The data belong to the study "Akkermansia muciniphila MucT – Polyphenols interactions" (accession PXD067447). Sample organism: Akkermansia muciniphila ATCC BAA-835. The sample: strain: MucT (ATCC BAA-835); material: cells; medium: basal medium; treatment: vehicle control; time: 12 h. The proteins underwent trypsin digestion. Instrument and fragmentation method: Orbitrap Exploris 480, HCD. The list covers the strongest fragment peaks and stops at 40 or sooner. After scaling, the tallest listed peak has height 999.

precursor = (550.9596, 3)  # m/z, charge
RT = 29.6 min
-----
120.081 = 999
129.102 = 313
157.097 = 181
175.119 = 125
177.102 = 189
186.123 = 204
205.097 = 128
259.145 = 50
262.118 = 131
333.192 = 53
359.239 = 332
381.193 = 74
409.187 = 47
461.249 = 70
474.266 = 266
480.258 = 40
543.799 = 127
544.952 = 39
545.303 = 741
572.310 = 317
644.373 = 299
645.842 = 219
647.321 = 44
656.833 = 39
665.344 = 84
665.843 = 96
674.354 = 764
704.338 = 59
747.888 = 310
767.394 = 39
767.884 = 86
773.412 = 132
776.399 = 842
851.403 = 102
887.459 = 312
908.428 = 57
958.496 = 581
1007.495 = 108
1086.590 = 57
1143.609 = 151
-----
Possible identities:
1) VGFGFGKANEVADAIR 0.99
Mods: none
Molecular formula: C74H115N21O22
Calculated monoisotopic mass: 1649.8526 Da
Precursor mass error: +2.7 ppm
Matched intensity: 94%
Cleavages seen: 14 of 15
Protein: Small ribosomal subunit protein uS5 (rpsE, B2UQM7)
Residues: 42-57
Species: Akkermansia muciniphila
Observed mass: 1649.857 Da
Order not fixed by the main ion series: A14-I15
Ion assignments: F immonium = 120.081; y15++ = 776.399; y13++ = 674.354; y5 = 545.303; y9 = 958.496; y3 = 359.239; y11++ = 572.310; a2 = 129.102; y8 = 887.459; y14++ = 747.888; y6 = 644.373; y4 = 474.266; y12++ = 645.842; internal GK = 186.123; internal GF-CO = 177.102; b2 = 157.097; y11 = 1143.609; y7 = 773.412; internal GFG = 262.118; internal GF = 205.097; y10++ = 543.799; y1 = 175.119; b10 = 1007.495; y13-NH3++ = 665.843; y15-NH3++ = 767.884; y13-H2O++ = 665.344; y10 = 1086.590; internal FGK = 333.192; internal GFGF = 409.187; y15-H2O++ = 767.394; prec-H2O+++ = 544.952